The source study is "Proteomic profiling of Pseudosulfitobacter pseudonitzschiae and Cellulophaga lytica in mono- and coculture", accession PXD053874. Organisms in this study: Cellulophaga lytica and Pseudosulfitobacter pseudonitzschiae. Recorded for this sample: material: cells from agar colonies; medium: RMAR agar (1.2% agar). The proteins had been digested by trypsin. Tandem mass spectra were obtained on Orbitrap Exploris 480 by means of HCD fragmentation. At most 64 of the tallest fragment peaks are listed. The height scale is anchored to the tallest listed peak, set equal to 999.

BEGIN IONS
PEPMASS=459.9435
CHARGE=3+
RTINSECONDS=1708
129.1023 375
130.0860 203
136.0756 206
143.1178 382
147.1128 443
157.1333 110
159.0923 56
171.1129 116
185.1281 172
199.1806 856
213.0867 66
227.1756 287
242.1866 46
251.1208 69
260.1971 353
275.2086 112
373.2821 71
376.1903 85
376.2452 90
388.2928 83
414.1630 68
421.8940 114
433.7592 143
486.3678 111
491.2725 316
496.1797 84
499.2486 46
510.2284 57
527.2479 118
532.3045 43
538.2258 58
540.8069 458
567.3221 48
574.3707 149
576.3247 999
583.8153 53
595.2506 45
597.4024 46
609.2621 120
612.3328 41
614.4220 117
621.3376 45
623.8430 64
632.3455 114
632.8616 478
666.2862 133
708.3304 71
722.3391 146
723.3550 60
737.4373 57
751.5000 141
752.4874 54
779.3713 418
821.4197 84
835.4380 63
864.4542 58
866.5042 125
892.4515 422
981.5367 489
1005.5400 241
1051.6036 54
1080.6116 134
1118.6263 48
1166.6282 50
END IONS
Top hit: ILAVDDHQLILK (confidence 99%)
PTMs: none; Elemental formula: C63H108N16O18; Calculated monoisotopic mass: 1376.8028 Da; Bonds covered: 11 of 11; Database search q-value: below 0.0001; Protein's organism: Cellulophaga lytica; Precursor neutral mass: 1376.809 Da
Labelled peaks:
| m/z | ion |
|---|---|
| 129.1023 | y1-H2O |
| 130.0860 | y1-NH3 |
| 143.1178 | AV-CO internal |
| 147.1128 | y1 |
| 157.1333 | LA-CO internal |
| 171.1129 | AV internal |
| 185.1281 | LA internal |
| 199.1806 | a2 |
| 227.1756 | b2 |
| 242.1866 | y2-H2O |
| 260.1971 | y2 |
| 373.2821 | y3 |
| 376.2452 | y6 2+ |
| 433.7592 | y7 2+ |
| 486.3678 | y4 |
| 491.2725 | y8 2+ |
| 496.1797 | DDHQ internal |
| 540.8069 | y9 2+ |
| 567.3221 | y10-H2O 2+ |
| 576.3247 | y10 2+ |
| 597.4024 | y5-NH3 |
| 614.4220 | y5 |
| 632.8616 | y11 2+ |
| 864.4542 | a8 |
| 866.5042 | y7 |
| 892.4515 | b8 |
| 981.5367 | y8 |
| 1005.5400 | b9 |
| 1080.6116 | y9 |
| 1118.6263 | b10 |